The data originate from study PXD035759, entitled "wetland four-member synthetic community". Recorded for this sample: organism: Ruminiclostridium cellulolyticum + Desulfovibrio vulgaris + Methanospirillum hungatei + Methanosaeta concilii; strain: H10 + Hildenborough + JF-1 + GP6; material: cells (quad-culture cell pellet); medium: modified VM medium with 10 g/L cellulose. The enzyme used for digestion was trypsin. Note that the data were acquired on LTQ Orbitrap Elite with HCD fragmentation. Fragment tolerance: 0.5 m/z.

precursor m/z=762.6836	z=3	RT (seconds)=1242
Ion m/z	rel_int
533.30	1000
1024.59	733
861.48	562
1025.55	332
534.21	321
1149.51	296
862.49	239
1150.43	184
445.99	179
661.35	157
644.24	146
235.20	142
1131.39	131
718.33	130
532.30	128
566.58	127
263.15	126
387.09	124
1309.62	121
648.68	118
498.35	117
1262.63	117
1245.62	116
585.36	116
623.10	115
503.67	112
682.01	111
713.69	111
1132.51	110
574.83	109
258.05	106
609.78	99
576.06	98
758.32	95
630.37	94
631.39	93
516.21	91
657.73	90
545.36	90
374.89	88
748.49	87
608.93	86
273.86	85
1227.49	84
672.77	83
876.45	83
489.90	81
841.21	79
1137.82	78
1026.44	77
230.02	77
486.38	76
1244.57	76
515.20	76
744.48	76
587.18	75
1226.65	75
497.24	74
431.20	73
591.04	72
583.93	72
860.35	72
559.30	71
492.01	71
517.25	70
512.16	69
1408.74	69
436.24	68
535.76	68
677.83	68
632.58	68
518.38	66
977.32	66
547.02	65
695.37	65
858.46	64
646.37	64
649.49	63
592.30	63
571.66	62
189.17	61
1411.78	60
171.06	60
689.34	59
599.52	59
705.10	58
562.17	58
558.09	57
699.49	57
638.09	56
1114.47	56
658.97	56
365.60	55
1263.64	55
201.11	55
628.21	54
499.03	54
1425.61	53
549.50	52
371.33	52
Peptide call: STQESNTQTGDIYVTQPSSDK [near certain]
Mods: none
Molecular formula: C93H148N26O41
Calculated mass: 2285.0295 Da
Intensity explained: 43%
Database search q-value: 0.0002
Protein's organism: Ruminiclostridium cellulolyticum
Observed mass: 2285.029 Da
Assignments: b2-18 171.06; b2 189.17; b7^2 374.89; y4 436.24; b5-17 or y5-17 516.21; y5 or b5 533.30; b6-17 630.37; y6-17 644.24; y6 661.35; b13^2 713.69; y7-18 744.48; b7 748.49; b8-18 858.46; y8 861.48; y8 isotope 862.49; b8 876.45; y9 1024.59; y9 isotope 1025.55; b11 1149.51; b11 isotope 1150.43; b12-18 1244.57; b12 1262.63; b12 isotope 1263.64; y12 1309.62; b13 1425.61